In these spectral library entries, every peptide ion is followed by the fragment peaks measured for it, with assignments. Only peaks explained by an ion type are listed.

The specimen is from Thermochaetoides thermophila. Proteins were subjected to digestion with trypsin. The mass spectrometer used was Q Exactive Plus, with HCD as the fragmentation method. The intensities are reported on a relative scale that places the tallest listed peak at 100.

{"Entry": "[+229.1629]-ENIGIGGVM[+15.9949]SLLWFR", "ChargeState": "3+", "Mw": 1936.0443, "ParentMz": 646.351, "peakList": [[120.080,4,"imm F"],[159.091,5,"imm W"],[175.118,13,"y1"],[214.118,6,"int. GGV"],[217.064,5,"int. M[+15.9949]S-H2O"],[230.169,5,"cleaved tag"],[235.074,5,"int. M[+15.9949]S"],[305.160,5,"y2-NH3"],[322.185,22,"y2"],[359.211,4,"b1"],[473.255,26,"b2"],[491.239,5,"y3-NH3"],[508.265,31,"y3"],[558.343,9,"a3"],[586.339,16,"b3"],[621.349,41,"y4"],[643.360,100,"b4"],[728.450,13,"a5"],[734.434,17,"y5"],[756.444,34,"b5"],[803.455,4,"y6-H2O"],[813.466,25,"b6"],[821.466,54,"y6"],[842.493,3,"a7"],[870.487,73,"b7"],[904.503,42,"y7-CH4SO"],[941.561,7,"a8"],[968.499,24,"y7"],[969.549,16,"b8"],[1003.569,4,"y8-CH4SO"],[1060.593,6,"y9-CH4SO"],[1117.612,19,"y10-CH4SO"],[1181.610,8,"y10"]]}
ID confidence: 0.99

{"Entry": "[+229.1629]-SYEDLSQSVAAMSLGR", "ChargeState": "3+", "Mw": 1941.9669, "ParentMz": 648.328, "peakList": [[136.075,9,"imm Y"],[159.112,4,"int. SV-CO"],[175.118,7,"y1"],[187.107,3,"int. SV"],[198.087,10,"int. SQ-H2O"],[201.123,3,"int. LS"],[215.113,3,"y2-NH3"],[216.098,8,"int. SQ"],[230.170,18,"cleaved tag"],[232.140,5,"y2"],[345.223,5,"y3"],[432.255,14,"y4"],[480.265,8,"b2"],[563.295,21,"y5"],[609.306,11,"b3"],[634.332,42,"y6"],[705.370,94,"y7"],[724.334,100,"b4"],[804.438,23,"y8"],[837.417,55,"b5"],[873.460,3,"y9-H2O"],[891.470,38,"y9"],[896.453,3,"a6"],[906.439,19,"b6-H2O"],[924.449,34,"b6"],[1002.501,4,"y10-NH3"],[1019.525,7,"y10"],[1052.506,7,"b7"],[1106.559,4,"y11"],[1121.528,25,"b8-H2O"],[1139.531,8,"b8"]]}
ID confidence: 0.99

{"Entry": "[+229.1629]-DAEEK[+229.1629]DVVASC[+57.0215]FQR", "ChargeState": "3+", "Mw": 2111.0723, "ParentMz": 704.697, "peakList": [[120.080,23,"imm F"],[133.042,7,"imm C(cam)"],[175.118,36,"y1"],[230.170,43,"cleaved tag"],[345.196,23,"b1"],[416.234,8,"b2"],[516.292,14,"b5^2+"],[545.273,9,"b3"],[573.804,100,"b6^2+"],[623.338,45,"b7^2+"],[672.872,46,"b8^2+"],[674.317,14,"b4"],[697.306,13,"y5"],[698.693,16,"parent-H2O^3+"],[699.029,26,"parent-H2O^3+ isotope"],[708.391,31,"b9^2+"],[719.887,16,"y10^2+"],[751.907,19,"b10^2+"],[768.342,28,"y6"],[784.405,19,"y11^2+"],[831.923,24,"b11^2+"],[839.921,10,"y12-H2O^2+"],[848.932,8,"y12^2+"],[867.412,28,"y7"],[884.444,35,"y13^2+"],[905.460,13,"b12^2+"],[960.478,17,"b13-H2O^2+"],[966.479,47,"y8"],[969.476,31,"b13^2+"],[1081.508,15,"y9"]]}
ID confidence: 0.99

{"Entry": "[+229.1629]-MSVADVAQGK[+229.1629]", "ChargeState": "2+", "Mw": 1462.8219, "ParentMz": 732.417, "peakList": [[230.169,100,"cleaved tag"],[333.214,14,"a1"],[361.211,36,"b1"],[376.275,33,"y1"],[433.296,39,"y2"],[448.242,30,"b2"],[519.313,11,"a3"],[529.300,6,"b3-H2O"],[547.311,29,"b3"],[561.354,25,"y3"],[618.346,17,"b4"],[632.391,37,"y4"],[723.415,22,"parent-H2O^2+"],[723.910,24,"parent-NH3^2+"],[829.455,8,"y6-NH3"],[832.442,37,"b6"],[846.486,27,"y6"],[903.478,22,"b7"],[917.523,50,"y7"],[1016.593,16,"y8"],[1031.535,21,"b8"],[1103.622,48,"y9"]]}
ID confidence: 0.99

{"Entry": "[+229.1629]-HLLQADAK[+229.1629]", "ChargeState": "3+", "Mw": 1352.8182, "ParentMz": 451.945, "peakList": [[110.071,9,"imm H"],[159.076,5,"int. AD-CO"],[184.117,5,"b1^2+"],[187.071,3,"int. AD"],[230.169,39,"cleaved tag"],[240.660,10,"b2^2+"],[242.149,3,"int. LQ"],[297.201,6,"b3^2+"],[339.233,9,"a1"],[361.231,10,"b4^2+"],[367.228,88,"b1"],[372.215,11,"y5-H2O^2+"],[376.274,54,"y1"],[447.311,64,"y2"],[480.312,100,"b2"],[544.328,4,"y3-H2O"],[562.338,47,"y3"],[565.399,5,"a3"],[593.396,57,"b3"],[633.375,46,"y4"],[721.455,7,"b4"],[743.417,4,"y5-H2O"],[744.407,23,"y5-NH3"],[761.434,10,"y5"]]}
ID confidence: 0.99